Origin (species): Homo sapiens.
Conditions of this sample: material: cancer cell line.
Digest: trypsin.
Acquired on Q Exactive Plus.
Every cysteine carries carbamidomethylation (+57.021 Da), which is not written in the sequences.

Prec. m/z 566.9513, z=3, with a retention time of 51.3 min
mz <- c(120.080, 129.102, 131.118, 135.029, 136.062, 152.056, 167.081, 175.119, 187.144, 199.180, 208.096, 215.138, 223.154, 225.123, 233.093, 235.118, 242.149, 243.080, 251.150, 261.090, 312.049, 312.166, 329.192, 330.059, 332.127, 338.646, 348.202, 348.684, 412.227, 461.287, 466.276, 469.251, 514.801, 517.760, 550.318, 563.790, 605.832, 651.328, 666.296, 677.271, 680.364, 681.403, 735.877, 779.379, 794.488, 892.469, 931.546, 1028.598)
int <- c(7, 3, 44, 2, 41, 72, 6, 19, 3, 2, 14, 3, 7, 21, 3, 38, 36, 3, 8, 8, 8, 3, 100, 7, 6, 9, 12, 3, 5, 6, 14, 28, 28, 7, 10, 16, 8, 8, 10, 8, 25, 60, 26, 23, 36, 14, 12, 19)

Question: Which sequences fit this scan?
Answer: LQMEAPHIIVGT(+79.97)PGR - firm, 99%

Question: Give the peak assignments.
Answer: 329.19: y3 | 681.40: y7-H3PO4 | 235.12: internal PH | 794.49: y8-H3PO4 | 242.15: b2 | 514.80: y10-H3PO4^2 | 469.25: y5-H3PO4 | 680.36: y13-H3PO4^2 | 779.38: y7 | 225.12: b2-NH3 | 175.12: y1 | 1028.60: y10-H3PO4 | 563.79: y10^2 | 466.28: y9-H3PO4^2 | 892.47: y8 | 348.20: internal PHI | 931.55: y9-H3PO4 | 550.32: y11-H3PO4^2 | 666.30: y6 | 261.09: internal ME | 251.15: internal HI | 223.15: internal HI-CO | 461.29: internal PHII | 332.13: internal MEA | 412.23: y4-H3PO4 | 312.17: y3-NH3 | 243.08: internal ME-H2O | 233.09: internal ME-CO

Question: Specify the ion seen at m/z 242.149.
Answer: m/z 242.149 is labelled b2, which refers to the first 2 residues (LQ), charge 1+.

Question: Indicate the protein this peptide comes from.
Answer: Eukaryotic initiation factor 4A-I (EIF4A1, P60842), residues 147 to 161.

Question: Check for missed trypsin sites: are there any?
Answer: Missed sites: 0.